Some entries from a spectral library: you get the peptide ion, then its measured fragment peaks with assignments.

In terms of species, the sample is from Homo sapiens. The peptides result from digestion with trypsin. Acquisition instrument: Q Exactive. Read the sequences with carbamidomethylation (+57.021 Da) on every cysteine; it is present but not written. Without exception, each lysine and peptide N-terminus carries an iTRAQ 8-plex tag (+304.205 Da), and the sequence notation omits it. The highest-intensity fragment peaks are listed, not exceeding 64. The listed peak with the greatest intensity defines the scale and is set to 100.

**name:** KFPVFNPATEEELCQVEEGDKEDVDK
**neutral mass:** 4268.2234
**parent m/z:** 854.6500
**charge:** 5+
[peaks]
102.055 / 20 <immonium E>
110.072 / 18
124.087 / 7
133.043 / 16 <immonium C(cam)>
136.076 / 15
139.087 / 9
141.093 / 13
141.102 / 11
143.100 / 19
145.100 / 16
145.110 / 11
147.109 / 17
149.116 / 7
160.088 / 10
162.094 / 8
163.098 / 9
163.111 / 9
178.065 / 9
201.183 / 65
203.184 / 26
205.191 / 13
219.193 / 46
221.194 / 20
223.201 / 9
231.097 / 10 <TE internal>
241.081 / 14 <EE-18 internal>
252.133 / 9
259.092 / 16 <EE internal>
289.096 / 18 <CQ internal>
305.209 / 19 <whole tag>
323.221 / 7
369.257 / 9 <b1^2>
418.294 / 7
442.792 / 22 <b2^2>
451.315 / 47 <y1>
468.272 / 11
508.276 / 13
540.852 / 22 <b4^2>
564.819 / 10
566.343 / 16 <y2>
614.387 / 15 <b5^2>
665.412 / 10 <y3>
670.906 / 13
671.406 / 100 <b6^2>
677.375 / 9 <DKE internal>
719.933 / 11 <b7^2>
737.511 / 14 <b1>
755.454 / 25 <b8^2>
757.416 / 12 <y8^2>
775.405 / 7
780.440 / 9 <y4>
796.972 / 11 <b9-18^2>
805.978 / 13 <b9^2>
806.489 / 7
821.943 / 7 <y9^2>
870.501 / 13 <b10^2>
884.578 / 10 <b2>
886.456 / 17 <y10^2>
891.473 / 17 <y5-18>
935.019 / 18 <b11^2>
936.001 / 18 <y11^2>
991.519 / 9 <y12-17^2>
999.542 / 26 <b12^2>
1341.812 / 12 <b6>
Confidence: 0.99

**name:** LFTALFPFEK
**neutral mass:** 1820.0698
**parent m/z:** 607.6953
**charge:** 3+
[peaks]
101.071 / 11
103.054 / 13
129.102 / 7
136.075 / 7
139.086 / 6
141.093 / 16
141.102 / 8
143.100 / 23
145.100 / 18
145.109 / 13
147.109 / 29
159.104 / 6
161.110 / 7
163.111 / 7
199.180 / 14
201.183 / 58
203.183 / 29
217.133 / 55
219.193 / 47
221.194 / 24
227.175 / 10
231.112 / 8
233.131 / 6
242.149 / 30
245.128 / 23
273.678 / 7
305.209 / 27 <whole tag>
324.702 / 25
330.222 / 23
344.162 / 16
355.233 / 6
360.221 / 15
374.169 / 9 <PFE internal>
386.762 / 17
390.298 / 7 <a1>
412.743 / 17 <y4^2>
418.293 / 63 <b1>
433.267 / 40
450.312 / 7
451.315 / 100 <y1>
518.354 / 6
537.363 / 8 <a2>
546.352 / 61
562.347 / 31 <y2-18>
565.363 / 31 <b2>
580.357 / 80 <y2>
622.386 / 8
631.442 / 9
648.399 / 41 <b3-18>
659.435 / 99
666.410 / 33 <b3>
693.437 / 36
709.454 / 12 <a4>
719.436 / 26 <b4-18>
727.424 / 34 <y3>
737.446 / 93 <b4>
772.519 / 76
806.522 / 13
822.537 / 8 <a5>
824.477 / 46 <y4>
850.531 / 46 <b5>
885.603 / 20
997.595 / 8 <b6>
1013.664 / 22
Confidence: 0.99

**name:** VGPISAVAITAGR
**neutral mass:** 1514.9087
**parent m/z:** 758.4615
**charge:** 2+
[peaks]
110.072 / 15
112.087 / 7 <immonium R-17>
127.087 / 7
136.076 / 13
139.087 / 14
141.093 / 33
141.103 / 9
143.100 / 46
145.100 / 42
145.110 / 25
147.109 / 30
149.116 / 9
155.082 / 9
157.097 / 11
158.093 / 12 <y1-17>
159.104 / 13
160.088 / 27
161.111 / 16
162.095 / 23
163.098 / 32
163.111 / 20
171.077 / 11
175.119 / 39 <y1>
183.149 / 9
185.093 / 9
201.183 / 76
203.184 / 32
205.191 / 13
219.193 / 38
221.194 / 12
226.119 / 7
243.115 / 7
255.086 / 8
259.093 / 9
272.172 / 10
304.228 / 17
305.209 / 45
333.167 / 13
362.231 / 9
376.285 / 27 <a1>
388.243 / 14
404.225 / 8 <y4>
404.278 / 83 <b1>
406.254 / 16
418.293 / 12
451.315 / 21
461.299 / 27 <b2>
501.334 / 9
519.343 / 22
562.352 / 8
588.347 / 11 <y6>
647.363 / 12
687.413 / 8 <y7>
760.448 / 14
829.490 / 9
845.486 / 18 <y9>
1055.621 / 29 <y11>
1112.644 / 100 <y12>
1148.589 / 10
1209.644 / 7
1210.670 / 7
1211.712 / 74
1297.737 / 10
1373.811 / 10
Confidence: 0.99